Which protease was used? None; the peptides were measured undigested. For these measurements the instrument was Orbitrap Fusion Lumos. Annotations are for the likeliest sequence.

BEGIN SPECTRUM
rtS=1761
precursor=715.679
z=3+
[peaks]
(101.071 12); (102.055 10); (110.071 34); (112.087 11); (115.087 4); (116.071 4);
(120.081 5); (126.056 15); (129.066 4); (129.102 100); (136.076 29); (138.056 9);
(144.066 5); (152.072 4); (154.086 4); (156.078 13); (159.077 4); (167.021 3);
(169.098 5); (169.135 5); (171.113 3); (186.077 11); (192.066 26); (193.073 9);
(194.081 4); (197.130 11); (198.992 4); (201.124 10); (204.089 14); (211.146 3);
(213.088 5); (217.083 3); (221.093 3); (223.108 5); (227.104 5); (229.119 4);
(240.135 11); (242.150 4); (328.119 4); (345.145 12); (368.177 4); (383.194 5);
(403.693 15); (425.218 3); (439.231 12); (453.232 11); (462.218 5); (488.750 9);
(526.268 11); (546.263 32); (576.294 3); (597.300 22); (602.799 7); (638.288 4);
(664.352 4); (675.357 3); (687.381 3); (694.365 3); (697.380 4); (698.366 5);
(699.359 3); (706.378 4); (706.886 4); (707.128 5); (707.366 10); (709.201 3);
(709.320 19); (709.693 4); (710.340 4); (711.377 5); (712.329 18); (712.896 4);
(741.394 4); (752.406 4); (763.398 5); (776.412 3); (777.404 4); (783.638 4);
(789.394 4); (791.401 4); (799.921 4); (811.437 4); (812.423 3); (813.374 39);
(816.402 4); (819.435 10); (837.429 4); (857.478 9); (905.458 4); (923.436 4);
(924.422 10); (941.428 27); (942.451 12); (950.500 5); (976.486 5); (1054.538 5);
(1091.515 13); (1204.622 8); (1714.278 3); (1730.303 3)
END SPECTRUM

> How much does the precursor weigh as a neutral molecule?
Computed: 2144.015 Da. Method: (m/z − 1.00728) × 3.

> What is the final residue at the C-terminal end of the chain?
Y = tyrosine.

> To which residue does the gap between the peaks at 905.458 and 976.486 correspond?
The residue mass of alanine (A) is 71.037, which matches the gap of 71.028.

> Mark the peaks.
y3 +SRY (425.218); y4 +T (526.268); y5 +A (597.300); y6 +D (712.329); y7 +T (813.374); y8 +Q (941.428); b6 (638.288); b7 +A (709.320); b8 2+ +P (403.693); b9 +V (905.458); b9 2+ (453.232); b10 +A (976.486); b10 2+ (488.750); b11 +D (1091.515); b11 2+ (546.263); b12 2+ +L (602.799); y8-H2O (923.436); y8-NH3 (924.422); y8-H2O 2+ (462.218); y13-NH3 2+ (710.340); a2 (159.077); int. DAPV (383.194); Imm-Q (101.071); Imm-H (110.071); Imm-R-NH3 (112.087); Imm-Y (136.076)

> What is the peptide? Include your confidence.
DAKHADAPVADLQTDATSRY - 99%

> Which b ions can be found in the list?
b6, b7, b8, b9, b10, b11 and b12.

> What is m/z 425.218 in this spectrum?
That's y3 at m/z 425.218, in other words the last 3 residues (SRY), charge 1+.

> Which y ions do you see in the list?
y3, y4, y5, y6, y7 and y8.

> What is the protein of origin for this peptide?
Keratin-associated protein 19-2-like isoform X1 (LOC103514844, A0A1S4EIP7), residues 31 to 50.